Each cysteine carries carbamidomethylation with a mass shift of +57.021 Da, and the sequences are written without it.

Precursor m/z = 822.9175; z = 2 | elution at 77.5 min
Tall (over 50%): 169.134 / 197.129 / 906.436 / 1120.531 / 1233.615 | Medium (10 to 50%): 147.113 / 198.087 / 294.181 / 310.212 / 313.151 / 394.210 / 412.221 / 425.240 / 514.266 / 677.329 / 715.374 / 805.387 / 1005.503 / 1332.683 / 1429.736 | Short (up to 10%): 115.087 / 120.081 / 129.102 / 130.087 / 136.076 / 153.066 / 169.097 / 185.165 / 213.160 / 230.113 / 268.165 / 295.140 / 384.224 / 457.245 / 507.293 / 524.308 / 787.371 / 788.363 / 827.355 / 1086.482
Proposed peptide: GSAPVIDVTQYGYFK
Estimated confidence: 99%
Monoisotopic mass: 1643.8195 Da | Error: +0.6 ppm | Backbone bonds with an ion: 12 of 14 | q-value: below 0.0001 | From protein: Large ribosomal subunit protein uL15/eL18 domain-containing protein (LOC101265118, A0A3Q7FRG1) | Protein positions: 95-109 | Measured neutral mass: 1643.820 Da | Order taken from the database: G1-A3
Annotated peaks:
- 120.081: imm. F
- 129.102: y1-H2O
- 130.087: y1-NH3
- 136.076: imm. Y
- 147.113: y1
- 169.097: internal AP
- 169.134: internal PV-CO
- 185.165: internal VI-CO
- 197.129: internal PV
- 198.087: b3-H2O
- 213.160: internal VI
- 230.113: internal TQ
- 268.165: internal APV
- 294.181: y2
- 295.140: b4-H2O
- 310.212: internal PVI
- 313.151: b4
- 384.224: a5
- 394.210: b5-H2O
- 412.221: b5
- 425.240: internal PVID
- 457.245: y3
- 507.293: b6-H2O
- 514.266: y4
- 524.308: internal PVIDV
- 677.329: y5
- 715.374: y12^2+
- 788.363: y6-NH3
- 805.387: y6
- 906.436: y7
- 1005.503: y8
- 1120.531: y9
- 1233.615: y10
- 1332.683: y11
- 1429.736: y12

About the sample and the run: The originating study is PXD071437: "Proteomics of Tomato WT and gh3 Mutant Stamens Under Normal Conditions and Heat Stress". The sample was sourced from Solanum lycopersicum. Recorded for this sample: strain: Micro-Tom; material: stamens from 10 mm floral buds. Digestion: trypsin. The instrument in this experiment was Q Exactive.